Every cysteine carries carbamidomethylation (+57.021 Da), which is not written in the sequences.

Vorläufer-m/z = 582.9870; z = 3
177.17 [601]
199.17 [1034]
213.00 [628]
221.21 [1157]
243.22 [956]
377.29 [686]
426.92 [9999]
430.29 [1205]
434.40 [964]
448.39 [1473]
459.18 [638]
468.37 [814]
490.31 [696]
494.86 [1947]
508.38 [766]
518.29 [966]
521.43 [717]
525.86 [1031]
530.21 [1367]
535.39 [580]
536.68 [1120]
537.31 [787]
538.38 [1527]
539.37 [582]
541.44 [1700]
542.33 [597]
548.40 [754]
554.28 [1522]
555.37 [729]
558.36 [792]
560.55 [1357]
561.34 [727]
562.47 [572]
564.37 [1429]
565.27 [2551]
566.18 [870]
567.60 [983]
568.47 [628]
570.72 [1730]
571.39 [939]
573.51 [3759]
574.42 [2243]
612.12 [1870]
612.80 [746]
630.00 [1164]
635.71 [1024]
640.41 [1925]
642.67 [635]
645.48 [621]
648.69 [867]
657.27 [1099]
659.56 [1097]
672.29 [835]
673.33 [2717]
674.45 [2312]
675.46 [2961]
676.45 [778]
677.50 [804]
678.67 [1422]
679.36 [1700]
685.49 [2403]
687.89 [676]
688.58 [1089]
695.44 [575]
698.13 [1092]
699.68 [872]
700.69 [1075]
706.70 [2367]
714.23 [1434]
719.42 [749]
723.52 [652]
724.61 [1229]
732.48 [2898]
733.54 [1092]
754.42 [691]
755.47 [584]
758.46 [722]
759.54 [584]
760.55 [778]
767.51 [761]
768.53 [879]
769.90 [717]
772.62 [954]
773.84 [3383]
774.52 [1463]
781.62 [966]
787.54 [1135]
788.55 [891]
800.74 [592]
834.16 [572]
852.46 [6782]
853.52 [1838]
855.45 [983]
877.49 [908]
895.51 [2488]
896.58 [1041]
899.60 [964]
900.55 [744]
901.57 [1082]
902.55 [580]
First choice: TVVYLVGYPDPIPWK 99%
Theoretical neutral mass: 1745.9392 Da
Precursor mass error: -0.0 ppm
Bonds covered: 7 of 14
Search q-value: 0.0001
Residues the ladder does not order: T1-V2, Y4-V6, P9-D10, P11-I12, P13-K15
Explained peaks: y7++ 426.92 | y3 430.29 | b8++ 448.39 | y8++ 508.38 | a5 548.40 | b10++ 554.28 | b5-H2O 558.36 | y5 640.41 | b12++ 659.56 | b6 675.46 | b6 isotope 676.45 | y12++ 724.61 | b7 732.48 | b7 isotope 733.54 | y13++ 773.84 | y7 852.46 | y7 isotope 853.52 | b8-H2O 877.49 | b8 895.51 | b8 isotope 896.58

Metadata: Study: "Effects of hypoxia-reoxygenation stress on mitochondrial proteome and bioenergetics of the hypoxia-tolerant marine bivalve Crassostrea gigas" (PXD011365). The sample under study is from Magallana gigas. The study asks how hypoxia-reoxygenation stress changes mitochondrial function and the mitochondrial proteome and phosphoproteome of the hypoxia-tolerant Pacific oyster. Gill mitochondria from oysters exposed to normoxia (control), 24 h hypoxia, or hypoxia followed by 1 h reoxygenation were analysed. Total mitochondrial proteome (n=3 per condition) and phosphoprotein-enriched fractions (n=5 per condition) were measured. Proteolysis: trypsin. Fragment masses are of low resolution, good to about 0.5 m/z.